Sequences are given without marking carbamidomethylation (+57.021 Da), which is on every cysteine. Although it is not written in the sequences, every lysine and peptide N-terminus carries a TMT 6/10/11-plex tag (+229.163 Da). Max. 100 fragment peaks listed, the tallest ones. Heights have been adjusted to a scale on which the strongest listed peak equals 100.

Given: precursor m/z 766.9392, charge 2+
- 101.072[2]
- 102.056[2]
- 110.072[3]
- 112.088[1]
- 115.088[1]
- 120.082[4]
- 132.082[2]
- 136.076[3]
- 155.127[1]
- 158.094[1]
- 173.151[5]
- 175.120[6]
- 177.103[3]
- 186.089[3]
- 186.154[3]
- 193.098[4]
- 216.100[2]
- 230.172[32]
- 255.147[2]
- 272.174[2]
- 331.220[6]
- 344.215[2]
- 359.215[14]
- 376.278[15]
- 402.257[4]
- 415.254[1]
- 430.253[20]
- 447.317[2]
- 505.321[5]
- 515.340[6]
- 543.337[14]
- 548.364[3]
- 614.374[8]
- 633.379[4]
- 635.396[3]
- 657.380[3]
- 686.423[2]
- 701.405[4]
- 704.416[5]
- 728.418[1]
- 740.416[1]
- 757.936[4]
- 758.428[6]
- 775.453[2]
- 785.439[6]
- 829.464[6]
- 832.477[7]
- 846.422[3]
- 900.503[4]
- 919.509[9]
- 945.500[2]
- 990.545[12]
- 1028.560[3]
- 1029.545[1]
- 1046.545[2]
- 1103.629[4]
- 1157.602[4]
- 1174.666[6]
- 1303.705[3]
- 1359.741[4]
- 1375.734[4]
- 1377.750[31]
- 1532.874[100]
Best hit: EAIASGAAQEK 99%
Mass error: +1.7 ppm
Matched intensity: 72%
Bonds covered: 10 of 10
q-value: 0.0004
Protein: Anthranilate phosphoribosyltransferase (trpD, Q0K6I1)
Protein's organism: Cupriavidus necator
Order not shown by the fragments: none
Fragment assignments: y1 = 376.28, y2 = 505.32, y3 = 633.38, y4 = 704.42, y5 = 775.45, y6 = 832.48, y7 = 919.51, y8 = 990.55, y9 = 1103.63, y10 = 1174.67, b1 = 359.22, b2 = 430.25, b3 = 543.34, b4 = 614.37, b5 = 701.41, b6 = 758.43, b7 = 829.46, b8 = 900.50, b9 = 1028.56, b10 = 1157.60, b6-18 = 740.42, a1 = 331.22, a2 = 402.26, a3 = 515.34, precursor-18^2 = 757.94, precursor = 1532.87, internal-ASG = 216.10, immonium Q = 101.07, immonium E = 102.06, cleaved tag = 230.17

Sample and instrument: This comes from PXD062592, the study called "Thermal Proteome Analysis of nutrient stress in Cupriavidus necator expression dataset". The sample material stems from Cupriavidus necator H16. Sample details: strain: H16; material: cells. Digestion protease: trypsin. Note that the instrument was Q Exactive. The software merged each recognised isotope cluster into one peak at charge 1.